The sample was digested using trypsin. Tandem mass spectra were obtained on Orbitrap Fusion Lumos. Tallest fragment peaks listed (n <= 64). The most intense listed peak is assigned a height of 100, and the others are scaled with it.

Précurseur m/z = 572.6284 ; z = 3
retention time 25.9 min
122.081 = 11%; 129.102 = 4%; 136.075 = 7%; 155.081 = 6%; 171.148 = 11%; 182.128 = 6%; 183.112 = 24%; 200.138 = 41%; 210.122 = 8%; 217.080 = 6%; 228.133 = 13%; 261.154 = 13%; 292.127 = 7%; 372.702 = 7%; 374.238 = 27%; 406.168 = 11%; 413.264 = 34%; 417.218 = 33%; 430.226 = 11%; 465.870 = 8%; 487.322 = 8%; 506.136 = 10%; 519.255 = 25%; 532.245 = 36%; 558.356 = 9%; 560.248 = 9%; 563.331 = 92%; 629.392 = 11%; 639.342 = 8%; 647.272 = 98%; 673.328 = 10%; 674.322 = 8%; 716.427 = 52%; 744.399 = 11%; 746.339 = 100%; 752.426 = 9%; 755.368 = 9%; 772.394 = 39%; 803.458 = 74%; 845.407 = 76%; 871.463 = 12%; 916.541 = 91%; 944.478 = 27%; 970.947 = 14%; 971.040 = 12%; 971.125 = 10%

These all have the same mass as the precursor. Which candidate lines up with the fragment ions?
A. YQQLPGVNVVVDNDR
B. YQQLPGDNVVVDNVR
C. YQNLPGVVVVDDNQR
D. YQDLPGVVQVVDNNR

C, namely YQNLPGVVVVDDNQR.

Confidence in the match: 99%
Peak annotations:
| m/z | ion |
|---|---|
| 136.08 | imm Y |
| 155.08 | int PG |
| 200.14 | int NL-CO |
| 228.13 | int NL |
| 292.13 | b2 |
| 406.17 | b3 |
| 417.22 | y3 |
| 519.26 | b4 |
| 532.25 | y4 |
| 647.27 | y5 |
| 673.33 | b6 |
| 744.40 | a7 |
| 746.34 | y6 |
| 755.37 | b7-NH3 |
| 772.39 | b7 |
| 845.41 | y7 |
| 871.46 | b8 |
| 944.48 | y8 |